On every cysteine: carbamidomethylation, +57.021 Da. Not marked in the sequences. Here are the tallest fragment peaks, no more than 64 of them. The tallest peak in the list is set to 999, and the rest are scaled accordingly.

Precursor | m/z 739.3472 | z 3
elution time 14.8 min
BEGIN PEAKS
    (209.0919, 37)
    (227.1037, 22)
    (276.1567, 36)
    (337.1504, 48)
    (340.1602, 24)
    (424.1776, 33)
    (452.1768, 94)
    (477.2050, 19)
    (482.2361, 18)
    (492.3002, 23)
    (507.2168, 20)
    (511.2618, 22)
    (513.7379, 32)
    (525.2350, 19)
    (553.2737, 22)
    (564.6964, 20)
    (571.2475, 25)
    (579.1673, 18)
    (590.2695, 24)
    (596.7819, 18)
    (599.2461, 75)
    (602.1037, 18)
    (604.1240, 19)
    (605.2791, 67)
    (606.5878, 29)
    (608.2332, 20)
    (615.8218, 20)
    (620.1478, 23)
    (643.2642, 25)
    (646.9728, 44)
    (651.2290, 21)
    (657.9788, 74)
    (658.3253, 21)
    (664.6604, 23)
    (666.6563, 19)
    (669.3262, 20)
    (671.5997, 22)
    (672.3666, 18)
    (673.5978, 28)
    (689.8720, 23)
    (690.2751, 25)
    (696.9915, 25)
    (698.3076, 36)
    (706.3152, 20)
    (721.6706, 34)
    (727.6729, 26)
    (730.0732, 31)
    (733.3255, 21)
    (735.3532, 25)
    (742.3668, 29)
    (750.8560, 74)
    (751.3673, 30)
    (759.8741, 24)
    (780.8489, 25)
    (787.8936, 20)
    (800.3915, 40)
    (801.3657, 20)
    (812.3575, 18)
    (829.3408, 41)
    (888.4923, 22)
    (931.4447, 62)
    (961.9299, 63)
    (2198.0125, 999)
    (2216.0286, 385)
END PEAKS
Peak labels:
precursor+	2216.03
b4-H2O+	452.18
b5-H2O+	599.25
y12++	750.86
y10++	605.28
b16-H2O++	961.93
y15++	931.44
b3-H2O+	337.15
y6+	829.34
y13++	800.39
b2-H2O+	209.09
b6-H2O+	698.31
y2+	276.16
y5+	643.26
b2+	227.10
y11++	669.33
int(DFVY)	525.24
ID: EPQDFVYKPSPVWHDDEK - confident
Chemical formula: C102H142N24O32
Calculated monoisotopic mass: 2215.0222 Da
Precursor error: -1.1 ppm
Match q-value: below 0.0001
Protein: Protein BZZ1 (BZZ1, P38822)
Protein positions: 285-302
Measured neutral mass: 2215.020 Da

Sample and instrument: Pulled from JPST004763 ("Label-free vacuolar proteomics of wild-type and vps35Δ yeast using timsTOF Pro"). This one is from Saccharomyces cerevisiae. Sample details: strain: BY4741; material: isolated vacuoles; genotype: vps35 deletion; time: stationary phase. The digest was prepared with trypsin. Which instrument? timsTOF Pro.